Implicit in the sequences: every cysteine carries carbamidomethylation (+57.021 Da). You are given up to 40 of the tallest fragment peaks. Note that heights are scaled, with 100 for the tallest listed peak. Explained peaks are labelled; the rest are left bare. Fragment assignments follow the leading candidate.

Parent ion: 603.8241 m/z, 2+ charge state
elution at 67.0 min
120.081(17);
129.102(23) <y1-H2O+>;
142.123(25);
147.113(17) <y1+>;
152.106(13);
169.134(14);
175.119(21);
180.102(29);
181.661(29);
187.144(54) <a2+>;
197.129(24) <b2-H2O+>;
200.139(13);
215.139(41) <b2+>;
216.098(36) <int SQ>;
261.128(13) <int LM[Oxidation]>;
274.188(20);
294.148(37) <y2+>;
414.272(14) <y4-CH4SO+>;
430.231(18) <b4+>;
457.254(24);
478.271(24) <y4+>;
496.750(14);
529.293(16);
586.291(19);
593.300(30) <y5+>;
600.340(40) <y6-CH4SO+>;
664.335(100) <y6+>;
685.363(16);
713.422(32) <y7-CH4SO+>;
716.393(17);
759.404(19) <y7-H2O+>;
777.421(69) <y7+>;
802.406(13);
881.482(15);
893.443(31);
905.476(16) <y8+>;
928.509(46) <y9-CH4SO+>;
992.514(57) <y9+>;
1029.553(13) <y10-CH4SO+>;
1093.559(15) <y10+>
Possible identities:
#1 LTSQIADALM[Oxidation]K, probability 99%
Theoretical neutral mass: 1205.6326 Da
Mass error: +0.9 ppm
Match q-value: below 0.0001
Protein: GTP cyclohydrolase 1 (folE, P9WN57)
Location: 136-146
Protein's organism: Mycobacterium tuberculosis

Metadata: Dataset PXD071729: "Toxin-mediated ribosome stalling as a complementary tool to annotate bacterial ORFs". Organism: Mycobacterium tuberculosis H37Rv. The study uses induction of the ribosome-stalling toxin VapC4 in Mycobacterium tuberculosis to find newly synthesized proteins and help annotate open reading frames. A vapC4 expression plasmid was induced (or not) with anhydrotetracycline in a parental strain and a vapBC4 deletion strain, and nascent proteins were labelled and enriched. Enzymatic digestion was performed using trypsin. Instrument for these spectra: Orbitrap Eclipse.